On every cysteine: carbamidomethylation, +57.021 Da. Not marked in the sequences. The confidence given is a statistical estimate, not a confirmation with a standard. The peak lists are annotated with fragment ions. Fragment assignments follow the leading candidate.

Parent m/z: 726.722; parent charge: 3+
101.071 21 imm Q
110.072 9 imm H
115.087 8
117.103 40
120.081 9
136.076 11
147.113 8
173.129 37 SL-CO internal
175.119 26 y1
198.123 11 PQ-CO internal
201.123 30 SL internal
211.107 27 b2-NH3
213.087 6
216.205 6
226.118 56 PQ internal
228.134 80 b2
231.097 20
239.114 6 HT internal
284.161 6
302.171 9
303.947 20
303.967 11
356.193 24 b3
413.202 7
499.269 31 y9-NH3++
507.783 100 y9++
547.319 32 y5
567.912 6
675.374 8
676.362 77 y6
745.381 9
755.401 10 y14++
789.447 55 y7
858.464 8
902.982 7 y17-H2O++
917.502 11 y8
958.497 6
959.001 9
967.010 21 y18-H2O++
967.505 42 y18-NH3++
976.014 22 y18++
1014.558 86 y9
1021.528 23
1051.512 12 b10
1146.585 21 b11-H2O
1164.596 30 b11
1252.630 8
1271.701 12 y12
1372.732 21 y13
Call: VQQAELHTGSLPQIQ(+0.98)STALR [99%]
Modified residues: deamidation on Q15; Monoisotopic mass: 2177.1440 Da; Bonds covered: 12 of 19; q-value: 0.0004; From protein: Acetyl-CoA carboxylase 1 (Acaca, Q5SWU9); Protein positions: 825-844; Precursor neutral mass: 2177.144 Da; Order taken from the database: V1-Q2, A4-L6, G9-S10, S16-L19

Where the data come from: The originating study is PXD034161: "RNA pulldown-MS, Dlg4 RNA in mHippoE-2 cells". The sample under study is from Mus musculus. The digest was prepared with trypsin. Instrument = Q Exactive HF.